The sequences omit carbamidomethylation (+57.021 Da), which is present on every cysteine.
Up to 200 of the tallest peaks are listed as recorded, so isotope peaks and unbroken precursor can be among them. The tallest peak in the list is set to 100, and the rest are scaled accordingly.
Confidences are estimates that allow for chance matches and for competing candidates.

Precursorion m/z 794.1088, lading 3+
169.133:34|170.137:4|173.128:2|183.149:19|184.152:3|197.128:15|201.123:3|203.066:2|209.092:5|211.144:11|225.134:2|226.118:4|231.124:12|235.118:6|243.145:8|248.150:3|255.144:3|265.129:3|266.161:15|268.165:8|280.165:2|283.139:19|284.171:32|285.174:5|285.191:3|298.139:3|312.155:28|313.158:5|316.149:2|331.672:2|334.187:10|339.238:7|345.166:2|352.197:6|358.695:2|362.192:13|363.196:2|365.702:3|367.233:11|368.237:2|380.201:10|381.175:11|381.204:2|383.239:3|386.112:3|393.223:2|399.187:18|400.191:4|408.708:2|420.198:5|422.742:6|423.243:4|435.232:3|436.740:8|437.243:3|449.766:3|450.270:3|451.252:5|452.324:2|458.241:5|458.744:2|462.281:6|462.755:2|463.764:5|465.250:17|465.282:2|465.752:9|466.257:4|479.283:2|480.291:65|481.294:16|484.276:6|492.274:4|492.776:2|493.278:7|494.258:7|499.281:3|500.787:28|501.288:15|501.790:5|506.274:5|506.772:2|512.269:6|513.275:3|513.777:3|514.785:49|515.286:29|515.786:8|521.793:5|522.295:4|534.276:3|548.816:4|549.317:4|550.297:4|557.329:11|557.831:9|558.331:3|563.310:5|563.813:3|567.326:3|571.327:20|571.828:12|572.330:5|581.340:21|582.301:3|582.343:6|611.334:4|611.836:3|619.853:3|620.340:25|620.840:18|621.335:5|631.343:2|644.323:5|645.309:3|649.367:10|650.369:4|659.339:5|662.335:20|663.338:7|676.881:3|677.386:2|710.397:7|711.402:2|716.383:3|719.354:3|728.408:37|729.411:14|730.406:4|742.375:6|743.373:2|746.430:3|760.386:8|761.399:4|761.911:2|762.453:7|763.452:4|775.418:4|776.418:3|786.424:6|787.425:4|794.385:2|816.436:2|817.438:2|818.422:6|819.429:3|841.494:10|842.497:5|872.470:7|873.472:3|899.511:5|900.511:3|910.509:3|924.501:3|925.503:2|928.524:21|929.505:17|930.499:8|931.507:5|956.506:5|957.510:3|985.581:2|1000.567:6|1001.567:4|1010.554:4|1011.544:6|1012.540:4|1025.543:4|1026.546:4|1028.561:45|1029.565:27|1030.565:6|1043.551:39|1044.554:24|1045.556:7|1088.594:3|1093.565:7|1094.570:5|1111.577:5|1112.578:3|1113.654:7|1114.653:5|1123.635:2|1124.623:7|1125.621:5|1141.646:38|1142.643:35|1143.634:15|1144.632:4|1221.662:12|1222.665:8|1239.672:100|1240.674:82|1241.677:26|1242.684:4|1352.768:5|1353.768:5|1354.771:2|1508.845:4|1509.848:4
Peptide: NKHPGQPIGVIPVDSIFTPVHK - 0.99
Intensity explained: 75%; Source protein: DNA-directed RNA polymerase subunit alpha (rpoA, A3DJK1); Stretches of unproven order: N1-K2, P4-G5, P7-I8, H21-K22
Assigned peaks:
m/z 1239.672: y11
m/z 1240.674: y11 M+1
m/z 480.291: y4
m/z 514.785: b10^2
m/z 1028.561: b10
m/z 1043.551: y9
m/z 1141.646: b11
m/z 728.408: y6
m/z 1142.643: b11 M+1
m/z 169.133: internal PV-CO
m/z 284.171: y2
m/z 515.286: b10^2 M+1
m/z 312.155: internal PVD
m/z 1029.565: b10 M+1
m/z 1241.677: y11 M+2
m/z 620.340: y11^2
m/z 1044.554: y9 M+1
m/z 928.524: y8
m/z 581.340: y5
m/z 662.335: b6
m/z 571.327: b11^2
m/z 283.139: internal PGQ
m/z 183.149: internal PI-CO
m/z 399.187: internal PVDS
m/z 620.840: y11^2 M+1
m/z 465.250: b9^2
m/z 481.294: y4 M+1
m/z 266.161: y2-H2O
m/z 197.128: internal PV
m/z 729.411: y6 M+1
m/z 362.192: b3-H2O
m/z 1221.662: b12-NH3
m/z 571.828: b11^2 M+1
m/z 211.144: internal PI
m/z 367.233: internal PIGV
m/z 841.494: y7
m/z 334.187: internal PVH
m/z 380.201: b3
m/z 465.752: b9^2 M+1
m/z 515.786: b10^2 M+2
m/z 268.165: internal PIG
m/z 1222.665: b12-NH3 M+1
m/z 436.740: b8^2
m/z 243.145: b2
m/z 1045.556: y9 M+2
m/z 663.338: b6 M+1
m/z 1113.654: a11
m/z 1124.623: b11-NH3
m/z 710.397: y6-H2O
m/z 493.278: internal PGQPI
m/z 872.470: b8
m/z 1030.565: b10 M+2
m/z 512.269: internal PVDSI
m/z 1011.544: b10-NH3
m/z 582.343: y5 M+1
m/z 462.281: y4-H2O
m/z 1000.567: a10
m/z 235.118: internal HP
m/z 1114.653: a11 M+1
m/z 420.198: internal HPGQ
m/z 285.174: y2 M+1
m/z 313.158: internal PVD M+1
m/z 572.330: b11^2 M+2
m/z 842.497: y7 M+1
m/z 659.339: internal PVDSIF
m/z 644.323: b6-H2O
m/z 506.274: b10-NH3^2
m/z 1125.621: b11-NH3 M+1
m/z 170.137: internal PV-CO M+1
m/z 1026.546: y9-H2O M+1
m/z 226.118: b2-NH3
m/z 550.297: internal PGQPIG
m/z 1010.554: b10-H2O
m/z 1025.543: y9-H2O
m/z 1509.848: y14 M+1
m/z 1242.684: y11 M+3
m/z 466.257: b9^2 M+2
m/z 1508.845: y14
m/z 400.191: internal PVDS M+1
m/z 1001.567: a10 M+1
m/z 611.334: b12-NH3^2
m/z 1012.540: b10-NH3 M+1
m/z 513.275: internal PVDSI M+1
m/z 437.243: b8^2 M+1
m/z 201.123: internal SI
m/z 611.836: b12-NH3^2 M+1
m/z 619.853: b12^2
m/z 873.472: b8 M+1
m/z 645.309: b6-NH3
m/z 676.881: y12^2
m/z 298.139: internal DSI-H2O
m/z 184.152: internal PI-CO M+1
m/z 383.239: y3
m/z 435.232: internal TPVH
m/z 910.509: y8-H2O
m/z 534.276: b5
m/z 677.386: y12^2 M+1
m/z 711.402: y6-H2O M+1
m/z 331.672: b6^2
m/z 381.204: b3 M+1
m/z 506.772: b10-NH3^2 M+1
m/z 225.134: b2-H2O
m/z 316.149: internal DSI
m/z 368.237: internal PIGV M+1
m/z 363.196: b3-H2O M+1
m/z 203.066: internal DS
m/z 173.128: internal SI-CO
m/z 1123.635: b11-H2O

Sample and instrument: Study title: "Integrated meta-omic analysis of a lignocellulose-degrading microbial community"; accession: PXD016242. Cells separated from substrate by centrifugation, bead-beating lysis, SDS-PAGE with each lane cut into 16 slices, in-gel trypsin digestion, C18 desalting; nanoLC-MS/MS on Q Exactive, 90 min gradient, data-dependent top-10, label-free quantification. Experimental condition: organism: SEM1b microbial consortium (Ruminiclostridium thermocellum, Coprothermobacter proteolyticus, Methanothermobacter thermautotrophicus and others); material: cells from culture; medium: spruce cellulose medium; time: 18 h. Peptides were produced with trypsin as the protease. Acquisition: HCD on Q Exactive.